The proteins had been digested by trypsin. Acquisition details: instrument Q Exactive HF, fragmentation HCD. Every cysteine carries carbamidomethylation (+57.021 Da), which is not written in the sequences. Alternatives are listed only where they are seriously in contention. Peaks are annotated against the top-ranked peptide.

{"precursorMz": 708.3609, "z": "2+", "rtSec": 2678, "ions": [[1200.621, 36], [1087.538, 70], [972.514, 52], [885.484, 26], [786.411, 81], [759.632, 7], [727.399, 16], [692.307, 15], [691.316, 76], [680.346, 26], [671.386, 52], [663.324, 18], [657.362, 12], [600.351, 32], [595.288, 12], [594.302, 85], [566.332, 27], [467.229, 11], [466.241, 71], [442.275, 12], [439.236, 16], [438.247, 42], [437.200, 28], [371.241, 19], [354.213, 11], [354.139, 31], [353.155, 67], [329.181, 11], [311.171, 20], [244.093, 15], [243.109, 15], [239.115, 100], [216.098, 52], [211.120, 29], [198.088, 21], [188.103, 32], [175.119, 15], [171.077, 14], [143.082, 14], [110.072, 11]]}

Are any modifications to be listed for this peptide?
No modifications to list.

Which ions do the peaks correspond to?
175.119 y1+ | 371.241 y3+ | 442.275 y4+ | 600.351 y6+ | 671.386 y7+ | 786.411 y8+ | 885.484 y9+ | 972.514 y10+ | 1087.538 y11+ | 1200.621 y12+ | 216.098 b2+ | 329.181 b3+ | 354.213 y3-NH3+ | 198.088 b2-H2O+ | 311.171 b3-H2O+ | 188.103 a2+ | 244.093 internal DAG

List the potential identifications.
NTLDSVDAGTAPVR
Match confidence: very high, 99%
Alternatives: none

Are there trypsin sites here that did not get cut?
None were missed.

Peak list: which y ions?
y1, y3, y4, y6, y7, y8, y9, y10, y11 and y12.

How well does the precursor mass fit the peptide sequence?
Compared with the calculated m/z (708.3599), the error amounts to +1.4 ppm.

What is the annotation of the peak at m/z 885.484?
For m/z 885.484, the assignment is y9+: the last 9 residues (VDAGTAPVR), charge 1+.